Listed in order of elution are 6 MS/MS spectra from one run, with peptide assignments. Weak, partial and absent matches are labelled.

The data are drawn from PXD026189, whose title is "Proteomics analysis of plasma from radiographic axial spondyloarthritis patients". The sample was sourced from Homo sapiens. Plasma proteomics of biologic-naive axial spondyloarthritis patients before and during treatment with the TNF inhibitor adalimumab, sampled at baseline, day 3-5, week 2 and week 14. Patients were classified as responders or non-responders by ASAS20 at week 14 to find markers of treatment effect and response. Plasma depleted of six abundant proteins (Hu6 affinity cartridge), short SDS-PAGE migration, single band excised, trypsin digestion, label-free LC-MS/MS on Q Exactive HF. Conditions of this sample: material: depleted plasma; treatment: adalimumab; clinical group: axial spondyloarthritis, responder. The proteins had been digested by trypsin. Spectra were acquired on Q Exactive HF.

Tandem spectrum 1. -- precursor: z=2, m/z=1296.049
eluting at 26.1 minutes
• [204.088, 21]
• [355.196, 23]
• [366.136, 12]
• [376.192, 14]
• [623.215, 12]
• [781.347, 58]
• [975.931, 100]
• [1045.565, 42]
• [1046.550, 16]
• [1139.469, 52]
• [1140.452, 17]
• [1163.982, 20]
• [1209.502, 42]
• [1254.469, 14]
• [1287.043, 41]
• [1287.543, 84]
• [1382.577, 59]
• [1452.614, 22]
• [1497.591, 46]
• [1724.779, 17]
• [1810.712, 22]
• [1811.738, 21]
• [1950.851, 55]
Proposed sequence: TYC(cam)SEPEKVDKDNEDFQ(deam)ESNR
ID confidence: 85%
Could also be: another sequence or form (confidence 15%)
Peak labels:
• [204.088, 21] ?
• [355.196, 23] internal PEK
• [366.136, 12] ?
• [376.192, 14] y(3)
• [623.215, 12] b(5)-H2O
• [781.347, 58] y(6)
• [975.931, 100] y(16)^2
• [1045.565, 42] ?
• [1046.550, 16] ?
• [1139.469, 52] y(9)
• [1140.452, 17] ?
• [1163.982, 20] y(19)^2
• [1209.502, 42] b(10)
• [1254.469, 14] y(10)
• [1287.043, 41] p-H2O^2
• [1287.543, 84] p-NH3^2
• [1382.577, 59] y(11)
• [1452.614, 22] b(12)
• [1497.591, 46] y(12)
• [1724.779, 17] y(14)
• [1810.712, 22] b(15)
• [1811.738, 21] ?
• [1950.851, 55] y(16)

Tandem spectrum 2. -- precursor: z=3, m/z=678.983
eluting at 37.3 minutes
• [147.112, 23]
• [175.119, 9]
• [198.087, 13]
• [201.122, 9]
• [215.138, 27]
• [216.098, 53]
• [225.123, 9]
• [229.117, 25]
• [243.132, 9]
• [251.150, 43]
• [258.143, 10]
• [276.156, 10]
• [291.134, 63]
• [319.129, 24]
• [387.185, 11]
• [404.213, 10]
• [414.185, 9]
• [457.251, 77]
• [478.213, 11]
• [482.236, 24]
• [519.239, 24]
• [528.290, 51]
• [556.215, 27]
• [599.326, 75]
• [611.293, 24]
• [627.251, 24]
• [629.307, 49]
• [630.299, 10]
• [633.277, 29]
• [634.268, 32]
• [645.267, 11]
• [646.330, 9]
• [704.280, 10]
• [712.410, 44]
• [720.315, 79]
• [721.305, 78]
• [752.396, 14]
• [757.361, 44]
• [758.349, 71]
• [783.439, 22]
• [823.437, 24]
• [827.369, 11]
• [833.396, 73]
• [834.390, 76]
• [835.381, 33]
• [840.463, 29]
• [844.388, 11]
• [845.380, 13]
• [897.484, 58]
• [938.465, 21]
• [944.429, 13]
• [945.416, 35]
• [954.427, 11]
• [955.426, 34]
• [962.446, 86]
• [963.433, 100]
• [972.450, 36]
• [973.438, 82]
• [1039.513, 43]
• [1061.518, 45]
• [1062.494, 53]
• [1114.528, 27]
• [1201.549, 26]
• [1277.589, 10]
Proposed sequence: IHSGSFQ(deam)SQVELSN(deam)DQEK
ID confidence: 90%
Peak labels:
• [147.112, 23] y(1)
• [175.119, 9] ?
• [198.087, 13] internal SQ-H2O
• [201.122, 9] internal LS
• [215.138, 27] internal EL-CO
• [216.098, 53] internal SQ
• [225.123, 9] internal EL-H2O
• [229.117, 25] internal VE
• [243.132, 9] internal EL
• [251.150, 43] b(2)
• [258.143, 10] y(2)-H2O
• [276.156, 10] y(2)
• [291.134, 63] ?
• [319.129, 24] ?
• [387.185, 11] y(3)-NH3
• [404.213, 10] y(3)
• [414.185, 9] b(8)-H2O^2
• [457.251, 77] ?
• [478.213, 11] b(9)-H2O^2
• [482.236, 24] b(5)
• [519.239, 24] y(4)
• [528.290, 51] ?
• [556.215, 27] ?
• [599.326, 75] ?
• [611.293, 24] b(6)-H2O
• [627.251, 24] ?
• [629.307, 49] b(6)
• [630.299, 10] y(11)-H2O^2
• [633.277, 29] ?
• [634.268, 32] y(5)
• [645.267, 11] ?
• [646.330, 9] ?
• [704.280, 10] y(6)-NH3
• [712.410, 44] ?
• [720.315, 79] ?
• [721.305, 78] y(6)
• [752.396, 14] ?
• [757.361, 44] ?
• [758.349, 71] b(7)
• [783.439, 22] ?
• [823.437, 24] ?
• [827.369, 11] b(8)-H2O
• [833.396, 73] ?
• [834.390, 76] y(7)
• [835.381, 33] ?
• [840.463, 29] ?
• [844.388, 11] ?
• [845.380, 13] b(8)
• [897.484, 58] ?
• [938.465, 21] ?
• [944.429, 13] ?
• [945.416, 35] y(8)-H2O
• [954.427, 11] ?
• [955.426, 34] b(9)-H2O
• [962.446, 86] ?
• [963.433, 100] y(8)
• [972.450, 36] ?
• [973.438, 82] b(9)
• [1039.513, 43] ?
• [1061.518, 45] ?
• [1062.494, 53] y(9)
• [1114.528, 27] ?
• [1201.549, 26] b(11)
• [1277.589, 10] y(11)

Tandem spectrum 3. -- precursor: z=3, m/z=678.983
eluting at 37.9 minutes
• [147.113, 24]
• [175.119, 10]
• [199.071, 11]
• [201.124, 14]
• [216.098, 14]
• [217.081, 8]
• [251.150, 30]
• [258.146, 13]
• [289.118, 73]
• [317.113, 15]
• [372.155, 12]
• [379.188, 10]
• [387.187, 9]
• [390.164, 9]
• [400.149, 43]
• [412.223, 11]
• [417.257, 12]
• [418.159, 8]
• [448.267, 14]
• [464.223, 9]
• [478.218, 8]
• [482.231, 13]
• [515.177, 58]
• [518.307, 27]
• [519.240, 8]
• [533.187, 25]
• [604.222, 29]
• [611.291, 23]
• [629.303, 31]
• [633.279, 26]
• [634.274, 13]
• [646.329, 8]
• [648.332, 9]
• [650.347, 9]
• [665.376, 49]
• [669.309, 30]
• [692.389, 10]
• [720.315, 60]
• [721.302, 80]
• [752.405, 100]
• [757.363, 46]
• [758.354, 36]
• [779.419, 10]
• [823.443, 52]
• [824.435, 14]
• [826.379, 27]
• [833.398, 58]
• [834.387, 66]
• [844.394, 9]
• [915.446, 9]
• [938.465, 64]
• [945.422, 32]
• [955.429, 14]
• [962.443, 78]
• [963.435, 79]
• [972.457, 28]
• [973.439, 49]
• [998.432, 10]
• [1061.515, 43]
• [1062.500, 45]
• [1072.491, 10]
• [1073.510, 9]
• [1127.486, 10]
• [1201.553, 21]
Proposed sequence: IHSGSFQSQ(deam)VELSNDQEK picked at isotope +1
ID confidence: 80%
Could also be: IHSGSFQSQ(deam)VELSN(deam)DQEK (confidence 10%); another sequence or form (confidence 10%)
Peak labels (first sequence):
• [147.113, 24] y(1)
• [175.119, 10] ?
• [199.071, 11] ?
• [201.124, 14] ?
• [216.098, 14] ?
• [217.081, 8] ?
• [251.150, 30] b(2)
• [258.146, 13] y(2)-H2O
• [289.118, 73] ?
• [317.113, 15] ?
• [372.155, 12] ?
• [379.188, 10] b(7)^2
• [387.187, 9] y(3)-NH3
• [390.164, 9] ?
• [400.149, 43] ?
• [412.223, 11] ?
• [417.257, 12] ?
• [418.159, 8] ?
• [448.267, 14] ?
• [464.223, 9] b(5)-H2O
• [478.218, 8] b(9)-H2O^2
• [482.231, 13] b(5)
• [515.177, 58] ?
• [518.307, 27] ?
• [519.240, 8] y(4)
• [533.187, 25] ?
• [604.222, 29] ?
• [611.291, 23] b(6)-H2O
• [629.303, 31] b(6)
• [633.279, 26] y(5)
• [634.274, 13] ?
• [646.329, 8] ?
• [648.332, 9] ?
• [650.347, 9] ?
• [665.376, 49] ?
• [669.309, 30] ?
• [692.389, 10] ?
• [720.315, 60] y(6)
• [721.302, 80] ?
• [752.405, 100] ?
• [757.363, 46] b(7)
• [758.354, 36] b(14)^2
• [779.419, 10] ?
• [823.443, 52] ?
• [824.435, 14] ?
• [826.379, 27] b(8)-H2O
• [833.398, 58] y(7)
• [834.387, 66] ?
• [844.394, 9] b(8)
• [915.446, 9] ?
• [938.465, 64] ?
• [945.422, 32] y(8)-NH3
• [955.429, 14] b(9)-H2O
• [962.443, 78] y(8)
• [963.435, 79] ?
• [972.457, 28] ?
• [973.439, 49] b(9)
• [998.432, 10] ?
• [1061.515, 43] y(9)
• [1062.500, 45] ?
• [1072.491, 10] ?
• [1073.510, 9] ?
• [1127.486, 10] ?
• [1201.553, 21] b(11)

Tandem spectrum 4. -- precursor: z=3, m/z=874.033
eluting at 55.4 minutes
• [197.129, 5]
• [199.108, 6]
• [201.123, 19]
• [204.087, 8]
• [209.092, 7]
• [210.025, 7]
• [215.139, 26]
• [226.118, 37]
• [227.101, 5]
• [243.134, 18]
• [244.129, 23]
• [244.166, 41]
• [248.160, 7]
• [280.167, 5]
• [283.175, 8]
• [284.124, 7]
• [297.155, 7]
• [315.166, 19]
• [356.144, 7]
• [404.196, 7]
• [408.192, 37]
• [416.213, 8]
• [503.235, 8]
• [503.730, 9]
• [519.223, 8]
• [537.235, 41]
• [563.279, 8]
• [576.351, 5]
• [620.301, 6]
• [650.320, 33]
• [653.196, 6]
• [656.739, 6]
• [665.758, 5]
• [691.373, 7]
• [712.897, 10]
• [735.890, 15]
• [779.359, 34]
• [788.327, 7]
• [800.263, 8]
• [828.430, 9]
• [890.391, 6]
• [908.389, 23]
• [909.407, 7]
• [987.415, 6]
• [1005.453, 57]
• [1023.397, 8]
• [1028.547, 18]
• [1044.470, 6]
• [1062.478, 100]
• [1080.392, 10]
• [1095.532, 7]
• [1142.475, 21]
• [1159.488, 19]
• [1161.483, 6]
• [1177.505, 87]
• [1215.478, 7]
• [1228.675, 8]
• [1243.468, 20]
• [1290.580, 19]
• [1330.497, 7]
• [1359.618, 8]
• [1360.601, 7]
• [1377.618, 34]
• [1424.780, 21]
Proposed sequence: DKATFGC(triox)HDGYSLDGPEEIEC(cam)TK
ID confidence: 85%
Could also be: another sequence or form (confidence 15%)
Peak labels:
• [197.129, 5] ?
• [199.108, 6] ?
• [201.123, 19] internal SL
• [204.087, 8] ?
• [209.092, 7] ?
• [210.025, 7] ?
• [215.139, 26] internal EI-CO
• [226.118, 37] b(2)-H2O
• [227.101, 5] b(2)-NH3
• [243.134, 18] internal EI
• [244.129, 23] b(2)
• [244.166, 41] ?
• [248.160, 7] y(2)
• [280.167, 5] ?
• [283.175, 8] ?
• [284.124, 7] internal GPE
• [297.155, 7] b(3)-H2O
• [315.166, 19] b(3)
• [356.144, 7] internal PEE
• [404.196, 7] ?
• [408.192, 37] y(3)
• [416.213, 8] b(4)
• [503.235, 8] y(8)^2
• [503.730, 9] ?
• [519.223, 8] y(4)-H2O
• [537.235, 41] y(4)
• [563.279, 8] b(5)
• [576.351, 5] ?
• [620.301, 6] b(6)
• [650.320, 33] y(5)
• [653.196, 6] ?
• [656.739, 6] b(12)-H2O^2
• [665.758, 5] b(12)^2
• [691.373, 7] ?
• [712.897, 10] ?
• [735.890, 15] ?
• [779.359, 34] y(6)
• [788.327, 7] ?
• [800.263, 8] ?
• [828.430, 9] ?
• [890.391, 6] y(7)-H2O
• [908.389, 23] y(7)
• [909.407, 7] ?
• [987.415, 6] ?
• [1005.453, 57] y(8)
• [1023.397, 8] b(9)
• [1028.547, 18] ?
• [1044.470, 6] y(9)-H2O
• [1062.478, 100] y(9)
• [1080.392, 10] b(10)
• [1095.532, 7] ?
• [1142.475, 21] ?
• [1159.488, 19] y(10)-H2O
• [1161.483, 6] ?
• [1177.505, 87] y(10)
• [1215.478, 7] a(11)
• [1228.675, 8] ?
• [1243.468, 20] b(11)
• [1290.580, 19] y(11)
• [1330.497, 7] b(12)
• [1359.618, 8] y(12)-H2O
• [1360.601, 7] y(12)-NH3
• [1377.618, 34] y(12)
• [1424.780, 21] ?

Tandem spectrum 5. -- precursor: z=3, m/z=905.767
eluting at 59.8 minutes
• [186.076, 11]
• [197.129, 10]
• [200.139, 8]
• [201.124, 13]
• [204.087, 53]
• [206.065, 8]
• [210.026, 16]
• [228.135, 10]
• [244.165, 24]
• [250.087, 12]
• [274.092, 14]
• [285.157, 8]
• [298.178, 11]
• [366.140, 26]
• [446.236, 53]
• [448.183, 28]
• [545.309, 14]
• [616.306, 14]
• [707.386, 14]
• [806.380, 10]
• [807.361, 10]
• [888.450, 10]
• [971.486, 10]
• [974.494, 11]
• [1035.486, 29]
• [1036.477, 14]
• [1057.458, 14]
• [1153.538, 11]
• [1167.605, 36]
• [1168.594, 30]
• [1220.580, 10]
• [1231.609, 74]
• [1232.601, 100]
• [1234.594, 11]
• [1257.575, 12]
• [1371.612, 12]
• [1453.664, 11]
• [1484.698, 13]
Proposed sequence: EKFSDASYQ(deam)SINIPVTQNM(ox)VPSSR
ID confidence: 75%
Could also be: another sequence or form (confidence 25%)
Peak labels:
• [186.076, 11] ?
• [197.129, 10] ?
• [200.139, 8] ?
• [201.124, 13] ?
• [204.087, 53] ?
• [206.065, 8] ?
• [210.026, 16] ?
• [228.135, 10] ?
• [244.165, 24] ?
• [250.087, 12] ?
• [274.092, 14] ?
• [285.157, 8] ?
• [298.178, 11] internal PVT
• [366.140, 26] ?
• [446.236, 53] y(4)
• [448.183, 28] ?
• [545.309, 14] y(5)
• [616.306, 14] y(11)^2
• [707.386, 14] ?
• [806.380, 10] y(7)
• [807.361, 10] ?
• [888.450, 10] ?
• [971.486, 10] y(9)-CH4SO
• [974.494, 11] ?
• [1035.486, 29] y(9)
• [1036.477, 14] ?
• [1057.458, 14] b(9)
• [1153.538, 11] ?
• [1167.605, 36] ?
• [1168.594, 30] ?
• [1220.580, 10] y(22)-H2O^2
• [1231.609, 74] y(11)
• [1232.601, 100] ?
• [1234.594, 11] ?
• [1257.575, 12] b(11)
• [1371.612, 12] b(12)
• [1453.664, 11] ?
• [1484.698, 13] b(13)

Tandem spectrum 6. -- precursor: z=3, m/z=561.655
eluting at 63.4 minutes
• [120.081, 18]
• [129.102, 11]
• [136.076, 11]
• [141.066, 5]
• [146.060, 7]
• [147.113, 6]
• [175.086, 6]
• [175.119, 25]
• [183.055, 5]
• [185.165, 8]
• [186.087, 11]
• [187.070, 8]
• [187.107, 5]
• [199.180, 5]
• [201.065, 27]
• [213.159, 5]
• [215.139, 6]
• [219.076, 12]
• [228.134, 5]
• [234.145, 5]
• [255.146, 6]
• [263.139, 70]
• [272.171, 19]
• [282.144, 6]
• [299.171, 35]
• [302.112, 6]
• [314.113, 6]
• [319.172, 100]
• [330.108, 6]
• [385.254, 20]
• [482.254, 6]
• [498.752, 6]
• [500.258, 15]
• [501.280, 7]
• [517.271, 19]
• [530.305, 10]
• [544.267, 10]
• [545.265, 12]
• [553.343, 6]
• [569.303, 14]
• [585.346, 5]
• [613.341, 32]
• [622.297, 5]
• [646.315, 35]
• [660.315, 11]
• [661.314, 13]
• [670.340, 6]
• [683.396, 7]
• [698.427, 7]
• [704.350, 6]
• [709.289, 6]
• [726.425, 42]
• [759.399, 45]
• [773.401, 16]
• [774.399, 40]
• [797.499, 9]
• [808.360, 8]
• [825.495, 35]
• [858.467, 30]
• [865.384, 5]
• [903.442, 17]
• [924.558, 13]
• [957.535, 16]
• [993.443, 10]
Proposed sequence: NRQTIIVVLENVQ(deam)R
ID confidence: 60%
Could also be: NRQTIIVVLEN(deam)VQR (confidence 35%)
Peak labels (first sequence):
• [120.081, 18] ?
• [129.102, 11] ?
• [136.076, 11] ?
• [141.066, 5] ?
• [146.060, 7] ?
• [147.113, 6] ?
• [175.086, 6] ?
• [175.119, 25] y(1)
• [183.055, 5] ?
• [185.165, 8] ?
• [186.087, 11] ?
• [187.070, 8] ?
• [187.107, 5] ?
• [199.180, 5] ?
• [201.065, 27] ?
• [213.159, 5] ?
• [215.139, 6] ?
• [219.076, 12] ?
• [228.134, 5] ?
• [234.145, 5] ?
• [255.146, 6] ?
• [263.139, 70] ?
• [272.171, 19] ?
• [282.144, 6] ?
• [299.171, 35] ?
• [302.112, 6] ?
• [314.113, 6] ?
• [319.172, 100] ?
• [330.108, 6] ?
• [385.254, 20] ?
• [482.254, 6] ?
• [498.752, 6] ?
• [500.258, 15] b(4)
• [501.280, 7] ?
• [517.271, 19] y(4)
• [530.305, 10] ?
• [544.267, 10] ?
• [545.265, 12] ?
• [553.343, 6] ?
• [569.303, 14] ?
• [585.346, 5] a(5)
• [613.341, 32] b(5)
• [622.297, 5] ?
• [646.315, 35] y(5)
• [660.315, 11] ?
• [661.314, 13] ?
• [670.340, 6] ?
• [683.396, 7] ?
• [698.427, 7] a(6)
• [704.350, 6] ?
• [709.289, 6] ?
• [726.425, 42] b(6)
• [759.399, 45] y(6)
• [773.401, 16] ?
• [774.399, 40] ?
• [797.499, 9] a(7)
• [808.360, 8] ?
• [825.495, 35] b(7)
• [858.467, 30] y(7)
• [865.384, 5] ?
• [903.442, 17] ?
• [924.558, 13] b(8)
• [957.535, 16] y(8)
• [993.443, 10] ?